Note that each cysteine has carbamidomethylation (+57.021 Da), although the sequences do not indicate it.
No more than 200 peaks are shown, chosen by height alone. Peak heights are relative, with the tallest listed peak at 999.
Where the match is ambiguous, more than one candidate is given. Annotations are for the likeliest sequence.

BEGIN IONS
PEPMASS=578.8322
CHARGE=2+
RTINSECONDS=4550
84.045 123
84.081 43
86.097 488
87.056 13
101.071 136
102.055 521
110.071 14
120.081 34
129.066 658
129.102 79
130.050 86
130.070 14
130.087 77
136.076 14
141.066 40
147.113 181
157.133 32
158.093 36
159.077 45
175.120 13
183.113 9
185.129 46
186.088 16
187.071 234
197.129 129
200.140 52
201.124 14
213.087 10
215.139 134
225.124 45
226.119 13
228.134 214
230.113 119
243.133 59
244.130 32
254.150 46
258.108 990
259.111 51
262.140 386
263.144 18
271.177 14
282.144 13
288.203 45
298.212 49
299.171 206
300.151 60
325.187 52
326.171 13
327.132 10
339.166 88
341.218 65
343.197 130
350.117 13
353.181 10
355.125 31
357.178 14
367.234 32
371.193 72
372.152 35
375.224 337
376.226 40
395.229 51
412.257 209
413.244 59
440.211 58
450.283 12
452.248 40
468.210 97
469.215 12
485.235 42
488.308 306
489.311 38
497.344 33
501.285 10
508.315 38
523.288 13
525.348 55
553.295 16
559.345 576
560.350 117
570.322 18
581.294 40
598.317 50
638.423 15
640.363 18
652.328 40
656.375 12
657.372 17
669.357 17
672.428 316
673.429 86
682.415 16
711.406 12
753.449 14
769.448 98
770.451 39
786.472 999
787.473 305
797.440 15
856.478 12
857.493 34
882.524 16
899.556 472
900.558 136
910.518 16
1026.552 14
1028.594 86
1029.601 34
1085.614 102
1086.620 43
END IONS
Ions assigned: immonium E-18 84.05; immonium K-17 84.08; immonium L/I 86.10; immonium N 87.06; a2 101.07; immonium E 102.06; b2 129.07; y1-18 129.10; b2 isotope 130.07; y1-17 130.09; y1 147.11; internal-LA-28 157.13; internal-GE-28 159.08; internal-LA 185.13; internal-GE 187.07; internal-IN-28 200.14; internal-EI-28 215.14; internal-EI-18 225.12; internal-IN 228.13; a3 230.11; internal-EI 243.13; y2-18 244.13; b3 258.11; b3 isotope 259.11; y2 262.14; y2 isotope 263.14; internal-LAL 298.21; internal-NLA 299.17; internal-EIN-18 339.17; internal-INL 341.22; a4 343.20; b4-18 353.18; internal-EIN 357.18; b4 371.19; y3 375.22; y3 isotope 376.23; internal-INLA 412.26; y8^2 450.28; b5-17 468.21; b5-17 isotope 469.22; b5 485.24; y4 488.31; y4 isotope 489.31; y5 559.35; y5 isotope 560.35; parent-17^2 570.32; b6-17 581.29; b6 598.32; b7-17 652.33; b7 669.36; y6 672.43; y6 isotope 673.43; y7-17 769.45; y7-17 isotope 770.45; y7 786.47; y7 isotope 787.47; y8-17 882.52; y8 899.56; y8 isotope 900.56; y9 1028.59; y9 isotope 1029.60; y10 1085.61; y10 isotope 1086.62
Best match: AGEINLALLDK, very high, 99%
Calculated mass: 1155.6499 Da
Share of listed intensity explained: 88%
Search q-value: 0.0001
Protein: Methenyltetrahydromethanopterin cyclohydrolase (mch, A0ABX6EIA6)
Protein positions: 312-322
Precursor neutral mass: 1155.650 Da
Order not fixed by the main ion series: none

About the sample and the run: Source organism: Methylocystis hydrogenophila. The sample: strain: SC2; material: cells. The sample was digested using trypsin. MS used: Q Exactive.